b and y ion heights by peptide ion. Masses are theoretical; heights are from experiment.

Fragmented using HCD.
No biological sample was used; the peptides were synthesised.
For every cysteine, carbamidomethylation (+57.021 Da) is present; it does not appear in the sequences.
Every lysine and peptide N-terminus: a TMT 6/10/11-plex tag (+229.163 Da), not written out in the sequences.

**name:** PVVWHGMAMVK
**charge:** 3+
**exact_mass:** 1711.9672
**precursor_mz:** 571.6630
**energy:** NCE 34
ProductMz|rel_int|assignment
376.276|56|y1
424.753|41|b5++
426.291|30|b2
453.263|100|b6++
475.344|43|y2
501.775|10|y7++
518.784|23|b7++
525.360|87|b3
554.302|27|b8++
606.385|41|y3
619.822|3|b9++
669.357|2|b10++
677.422|52|y4
711.439|62|b4
808.462|23|y5
848.498|4|b5
865.484|62|y6
905.519|2|b6
1002.543|7|y7
1107.597|1|b8
1188.622|2|y8

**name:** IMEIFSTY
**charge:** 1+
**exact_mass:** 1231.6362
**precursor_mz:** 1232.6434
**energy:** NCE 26
ProductMz|rel_int|assignment
343.254|19|b1
474.295|19|b2
603.337|71|b3
716.421|100|b4
863.490|91|b5
890.396|1|y7
950.522|61|b6
1051.570|41|b7

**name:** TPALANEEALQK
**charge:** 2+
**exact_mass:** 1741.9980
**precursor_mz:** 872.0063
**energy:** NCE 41
ProductMz|rel_int|assignment
331.218|100|b1
376.276|67|y1
428.271|3|b2
499.308|51|b3
504.334|48|y2
612.392|34|b4
617.418|27|y3
683.429|18|b5
688.456|29|y4
797.472|11|b6
817.498|15|y5
926.514|13|b7
946.541|7|y6
1055.557|15|b8
1060.584|8|y7
1126.594|9|b9
1131.621|8|y8
1239.678|3|b10
1244.705|3|y9
1315.742|2|y10
1412.795|6|y11